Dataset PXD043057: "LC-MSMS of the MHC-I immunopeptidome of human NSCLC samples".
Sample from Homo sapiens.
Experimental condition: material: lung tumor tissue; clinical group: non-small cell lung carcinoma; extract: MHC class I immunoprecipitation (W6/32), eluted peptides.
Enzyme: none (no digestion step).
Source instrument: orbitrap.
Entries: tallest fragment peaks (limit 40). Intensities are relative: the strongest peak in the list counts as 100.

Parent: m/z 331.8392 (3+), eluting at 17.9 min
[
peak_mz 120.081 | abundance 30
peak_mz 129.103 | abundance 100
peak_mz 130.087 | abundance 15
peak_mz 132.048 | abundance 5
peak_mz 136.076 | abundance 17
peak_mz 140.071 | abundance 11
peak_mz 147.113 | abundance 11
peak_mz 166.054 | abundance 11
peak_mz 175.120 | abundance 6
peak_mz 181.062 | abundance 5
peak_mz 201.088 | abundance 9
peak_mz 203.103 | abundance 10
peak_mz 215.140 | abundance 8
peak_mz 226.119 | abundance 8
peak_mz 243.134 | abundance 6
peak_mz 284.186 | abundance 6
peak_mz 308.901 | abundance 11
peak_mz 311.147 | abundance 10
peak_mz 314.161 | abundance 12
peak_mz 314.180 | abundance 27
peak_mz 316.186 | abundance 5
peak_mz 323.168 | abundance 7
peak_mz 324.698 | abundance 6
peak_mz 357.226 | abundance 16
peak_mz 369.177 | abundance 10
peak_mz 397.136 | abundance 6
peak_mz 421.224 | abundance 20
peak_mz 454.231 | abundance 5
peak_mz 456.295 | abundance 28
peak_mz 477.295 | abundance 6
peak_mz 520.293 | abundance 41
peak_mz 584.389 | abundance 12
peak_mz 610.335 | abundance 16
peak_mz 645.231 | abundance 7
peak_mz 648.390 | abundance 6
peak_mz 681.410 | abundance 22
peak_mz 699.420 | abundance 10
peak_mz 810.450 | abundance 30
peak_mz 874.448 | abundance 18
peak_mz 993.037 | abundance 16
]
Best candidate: TEDKVRVM(+15.99) [high]
Elemental formula: C40H72N12O15S | Calculated monoisotopic mass: 992.4961 Da | Mass error: -0.3 ppm | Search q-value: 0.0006 | Source protein: Caspase-4 (CASP4, P49662) | Position in protein: 50-57 | Protein's organism: Homo sapiens
Fragment matches:
[
peak_mz 120.081 | abundance 30 | id unknown
peak_mz 129.103 | abundance 100 | id unknown
peak_mz 130.087 | abundance 15 | id unknown
peak_mz 132.048 | abundance 5 | id unknown
peak_mz 136.076 | abundance 17 | id unknown
peak_mz 140.071 | abundance 11 | id unknown
peak_mz 147.113 | abundance 11 | id unknown
peak_mz 166.054 | abundance 11 | id y1
peak_mz 175.120 | abundance 6 | id unknown
peak_mz 181.062 | abundance 5 | id unknown
peak_mz 201.088 | abundance 9 | id unknown
peak_mz 203.103 | abundance 10 | id a2
peak_mz 215.140 | abundance 8 | id unknown
peak_mz 226.119 | abundance 8 | id unknown
peak_mz 243.134 | abundance 6 | id unknown
peak_mz 284.186 | abundance 6 | id unknown
peak_mz 308.901 | abundance 11 | id unknown
peak_mz 311.147 | abundance 10 | id unknown
peak_mz 314.161 | abundance 12 | id unknown
peak_mz 314.180 | abundance 27 | id unknown
peak_mz 316.186 | abundance 5 | id y5-NH3++
peak_mz 323.168 | abundance 7 | id unknown
peak_mz 324.698 | abundance 6 | id y5++
peak_mz 357.226 | abundance 16 | id y3-CH4SO
peak_mz 369.177 | abundance 10 | id unknown
peak_mz 397.136 | abundance 6 | id unknown
peak_mz 421.224 | abundance 20 | id y3
peak_mz 454.231 | abundance 5 | id unknown
peak_mz 456.295 | abundance 28 | id y4-CH4SO
peak_mz 477.295 | abundance 6 | id unknown
peak_mz 520.293 | abundance 41 | id y4
peak_mz 584.389 | abundance 12 | id y5-CH4SO
peak_mz 610.335 | abundance 16 | id unknown
peak_mz 645.231 | abundance 7 | id unknown
peak_mz 648.390 | abundance 6 | id y5
peak_mz 681.410 | abundance 22 | id unknown
peak_mz 699.420 | abundance 10 | id y6-CH4SO
peak_mz 810.450 | abundance 30 | id b7-H2O
peak_mz 874.448 | abundance 18 | id y7-H2O
peak_mz 993.037 | abundance 16 | id unknown
]